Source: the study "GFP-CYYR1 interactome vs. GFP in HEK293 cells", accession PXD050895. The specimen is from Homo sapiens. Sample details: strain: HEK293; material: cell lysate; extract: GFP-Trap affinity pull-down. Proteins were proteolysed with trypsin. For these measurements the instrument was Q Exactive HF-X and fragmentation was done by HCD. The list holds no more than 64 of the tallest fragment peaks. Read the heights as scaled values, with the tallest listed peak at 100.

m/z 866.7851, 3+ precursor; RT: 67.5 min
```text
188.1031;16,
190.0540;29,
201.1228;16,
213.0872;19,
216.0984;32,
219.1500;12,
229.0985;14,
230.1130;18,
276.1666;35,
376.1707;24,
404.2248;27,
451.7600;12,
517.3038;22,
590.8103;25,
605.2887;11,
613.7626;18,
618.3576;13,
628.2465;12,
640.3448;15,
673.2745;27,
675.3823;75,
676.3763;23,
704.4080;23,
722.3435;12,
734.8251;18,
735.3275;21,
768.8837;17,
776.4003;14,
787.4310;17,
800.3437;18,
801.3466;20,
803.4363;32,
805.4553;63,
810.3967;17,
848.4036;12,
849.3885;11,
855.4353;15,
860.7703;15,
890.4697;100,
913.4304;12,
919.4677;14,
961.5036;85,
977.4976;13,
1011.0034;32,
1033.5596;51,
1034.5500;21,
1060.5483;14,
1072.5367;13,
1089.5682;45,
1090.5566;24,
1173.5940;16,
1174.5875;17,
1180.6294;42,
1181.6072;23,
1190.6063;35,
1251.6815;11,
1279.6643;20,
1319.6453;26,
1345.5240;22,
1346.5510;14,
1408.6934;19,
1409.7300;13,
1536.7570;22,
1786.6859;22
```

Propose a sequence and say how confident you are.
1. FRSTVLTPMFVETQASQGTLQTR (confidence 99%)

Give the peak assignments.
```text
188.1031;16 [internal SQ-CO],
190.0540;29 [?],
201.1228;16 [internal TV],
213.0872;19 [?],
216.0984;32 [internal SQ],
219.1500;12 [?],
229.0985;14 [internal PM],
230.1130;18 [internal TQ],
276.1666;35 [y2],
376.1707;24 [internal PMF],
404.2248;27 [y3],
451.7600;12 [b8^2+],
517.3038;22 [y4],
590.8103;25 [b10^2+],
605.2887;11 [?],
613.7626;18 [?],
618.3576;13 [y5],
628.2465;12 [?],
640.3448;15 [b11^2+],
673.2745;27 [?],
675.3823;75 [y6],
676.3763;23 [?],
704.4080;23 [b6],
722.3435;12 [?],
734.8251;18 [?],
735.3275;21 [?],
768.8837;17 [?],
776.4003;14 [?],
787.4310;17 [b7-H2O],
800.3437;18 [?],
801.3466;20 [?],
803.4363;32 [y7],
805.4553;63 [b7],
810.3967;17 [?],
848.4036;12 [?],
849.3885;11 [?],
855.4353;15 [?],
860.7703;15 [p-H2O^3+],
890.4697;100 [y8],
913.4304;12 [?],
919.4677;14 [?],
961.5036;85 [y9],
977.4976;13 [?],
1011.0034;32 [?],
1033.5596;51 [b9],
1034.5500;21 [?],
1060.5483;14 [?],
1072.5367;13 [y10-NH3],
1089.5682;45 [y10],
1090.5566;24 [?],
1173.5940;16 [y11-NH3],
1174.5875;17 [y11-NH3 M+1],
1180.6294;42 [b10],
1181.6072;23 [?],
1190.6063;35 [y11],
1251.6815;11 [?],
1279.6643;20 [b11],
1319.6453;26 [y12],
1345.5240;22 [?],
1346.5510;14 [?],
1408.6934;19 [?],
1409.7300;13 [?],
1536.7570;22 [?],
1786.6859;22 [?]
```

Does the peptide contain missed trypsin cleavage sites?
The enzyme failed to cut after R2, giving a count of 1.